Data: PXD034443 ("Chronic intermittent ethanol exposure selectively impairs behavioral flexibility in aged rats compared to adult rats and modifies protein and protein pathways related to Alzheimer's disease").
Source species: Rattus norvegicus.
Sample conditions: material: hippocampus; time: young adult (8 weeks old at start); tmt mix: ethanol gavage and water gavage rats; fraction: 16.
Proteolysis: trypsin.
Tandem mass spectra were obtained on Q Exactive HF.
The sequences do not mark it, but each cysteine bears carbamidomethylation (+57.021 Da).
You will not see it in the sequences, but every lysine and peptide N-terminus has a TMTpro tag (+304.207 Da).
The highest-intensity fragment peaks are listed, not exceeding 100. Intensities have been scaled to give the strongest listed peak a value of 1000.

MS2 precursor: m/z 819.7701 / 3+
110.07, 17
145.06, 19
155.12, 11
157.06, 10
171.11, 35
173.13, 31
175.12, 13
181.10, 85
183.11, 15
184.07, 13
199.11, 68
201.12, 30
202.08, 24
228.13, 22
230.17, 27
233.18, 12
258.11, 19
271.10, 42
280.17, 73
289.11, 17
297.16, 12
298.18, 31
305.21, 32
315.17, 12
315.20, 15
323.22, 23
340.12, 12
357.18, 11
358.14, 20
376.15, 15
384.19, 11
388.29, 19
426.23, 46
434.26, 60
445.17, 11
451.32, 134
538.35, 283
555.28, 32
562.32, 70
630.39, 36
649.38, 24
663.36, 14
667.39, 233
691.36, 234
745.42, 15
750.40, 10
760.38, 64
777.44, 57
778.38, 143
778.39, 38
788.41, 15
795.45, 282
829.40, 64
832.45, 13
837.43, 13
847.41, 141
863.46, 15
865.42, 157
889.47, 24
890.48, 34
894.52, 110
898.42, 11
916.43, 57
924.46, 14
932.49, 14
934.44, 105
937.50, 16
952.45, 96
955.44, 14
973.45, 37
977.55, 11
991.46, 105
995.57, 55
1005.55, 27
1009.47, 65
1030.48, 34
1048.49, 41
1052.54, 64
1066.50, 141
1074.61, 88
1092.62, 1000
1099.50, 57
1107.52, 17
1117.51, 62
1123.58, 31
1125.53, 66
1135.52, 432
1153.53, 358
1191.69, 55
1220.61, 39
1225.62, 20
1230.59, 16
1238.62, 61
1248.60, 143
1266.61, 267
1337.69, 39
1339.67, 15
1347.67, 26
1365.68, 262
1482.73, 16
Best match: EQESSSGGSLVPTVQESK, high
Monoisotopic mass: 2456.2892 Da; Matched intensity: 84%; Bond coverage: 17 of 17; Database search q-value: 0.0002; Source protein: Protein disulfide-isomerase TMX3 (Tmx3, M0R402); Protein positions: 445-462; Neutral mass: 2456.288 Da; Residues whose order the peaks leave open: none
Assigned peaks: 451.32 -> y1; 538.35 -> y2; 667.39 -> y3; 795.45 -> y4; 894.52 -> y5; 995.57 -> y6; 1092.62 -> y7; 1191.69 -> y8; 434.26 -> b1; 562.32 -> b2; 691.36 -> b3; 778.39 -> b4; 865.42 -> b5; 952.45 -> b6; 1009.47 -> b7; 1066.50 -> b8; 1153.53 -> b9; 1266.61 -> b10; 1365.68 -> b11; 649.38 -> y3-H2O; 777.44 -> y4-H2O; 977.55 -> y6-H2O; 1074.61 -> y7-H2O; 760.38 -> b4-H2O; 847.41 -> b5-H2O; 934.44 -> b6-H2O; 991.46 -> b7-H2O; 1048.49 -> b8-H2O; 1135.52 -> b9-H2O; 1248.60 -> b10-H2O; 1347.67 -> b11-H2O; 663.36 -> a3; 750.40 -> a4; 837.43 -> a5; 924.46 -> a6; 1125.53 -> a9; 1238.62 -> a10; 1337.69 -> a11; 145.06 -> SG internal; 171.11 -> PT-CO internal; 173.13 -> SL-CO internal; 181.10 -> PT-H2O internal; 183.11 -> SL-H2O internal; 184.07 -> SGG-H2O internal; 199.11 -> PT internal; 201.12 -> SL internal; 202.08 -> SGG internal; 228.13 -> VQ internal; 258.11 -> QE internal; 280.17 -> VPT-H2O internal; 289.11 -> SSGG internal; 298.18 -> VPT internal; 315.17 -> GGSL internal; 357.18 -> VQE internal; 426.23 -> PTVQ internal; 555.28 -> PTVQE internal; 305.21 -> tag ion